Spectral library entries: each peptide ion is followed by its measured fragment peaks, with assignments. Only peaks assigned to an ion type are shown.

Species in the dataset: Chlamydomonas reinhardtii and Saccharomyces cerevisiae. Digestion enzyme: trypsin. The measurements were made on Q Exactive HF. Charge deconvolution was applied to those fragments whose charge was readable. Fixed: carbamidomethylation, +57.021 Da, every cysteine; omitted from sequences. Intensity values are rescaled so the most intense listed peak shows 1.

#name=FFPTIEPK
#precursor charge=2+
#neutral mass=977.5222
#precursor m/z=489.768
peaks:
70.066; 0.31 [P immonium],
74.061; 0.04 [T immonium],
84.045; 0.05 [E-H2O immonium],
84.081; 0.13 [K-NH3 immonium],
86.097; 0.56 [L/I immonium],
102.055; 0.04 [E immonium],
120.081; 1.00 [F immonium],
129.102; 0.22 [y1-H2O],
130.086; 0.05 [y1-NH3],
147.113; 0.10 [y1],
171.113; 0.06 [internal-PT-CO],
199.108; 0.07 [internal-PT],
226.155; 0.04 [y2-H2O],
244.165; 0.36 [y2],
267.149; 0.48 [a2],
295.144; 0.04 [b2],
355.197; 0.04 [y3-H2O],
441.233; 0.18 [internal-PTIE],
486.291; 0.04 [y4],
587.338; 0.10 [y5],
684.393; 0.48 [y6]
$$$$
Assignment confidence: 0.99

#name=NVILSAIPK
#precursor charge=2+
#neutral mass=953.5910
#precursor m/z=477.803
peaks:
70.066; 0.17 [P immonium],
72.081; 0.34 [V immonium],
84.081; 0.14 [K-NH3 immonium],
86.097; 0.75 [L/I immonium],
87.056; 0.13 [a1],
129.102; 0.28 [y1-H2O],
130.087; 0.08 [y1-NH3],
147.113; 0.18 [y1],
173.129; 0.16 [internal-LS-CO],
185.165; 0.13 [internal-VI-CO],
186.124; 1.00 [a2],
199.181; 0.08 [internal-IL-CO],
201.124; 0.08 [internal-LS],
213.159; 0.04 [internal-VI],
214.119; 0.35 [b2],
226.155; 0.07 [y2-H2O],
227.176; 0.05 [internal-IL],
244.166; 0.60 [y2],
254.150; 0.05 [internal-LSA-H2O],
272.161; 0.08 [internal-LSA],
327.203; 0.07 [b3],
357.250; 0.10 [y3],
385.244; 0.19 [internal-ILSA],
515.320; 0.05 [y5],
628.405; 0.11 [y6],
741.488; 0.13 [y7]
$$$$
Assignment confidence: 0.99

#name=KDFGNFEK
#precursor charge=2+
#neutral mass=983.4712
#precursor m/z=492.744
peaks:
84.045; 0.07 [E-H2O immonium],
84.081; 0.84 [K-NH3 immonium],
87.056; 0.05 [N immonium],
101.108; 0.05 [a1],
102.055; 0.12 [E immonium],
120.081; 0.15 [F immonium],
129.102; 1.00 [y1-H2O],
130.086; 0.23 [y1-NH3],
147.113; 0.33 [y1],
226.119; 0.06 [b2-H2O],
227.103; 0.05 [b2-NH3],
244.129; 0.04 [b2],
258.145; 0.12 [y2-H2O],
319.141; 0.04 [internal-FGN],
423.223; 0.04 [y3],
545.239; 0.04 [b5-NH3],
594.288; 0.08 [y5],
741.358; 0.13 [y6],
856.384; 0.16 [y7]
$$$$
Assignment confidence: 0.99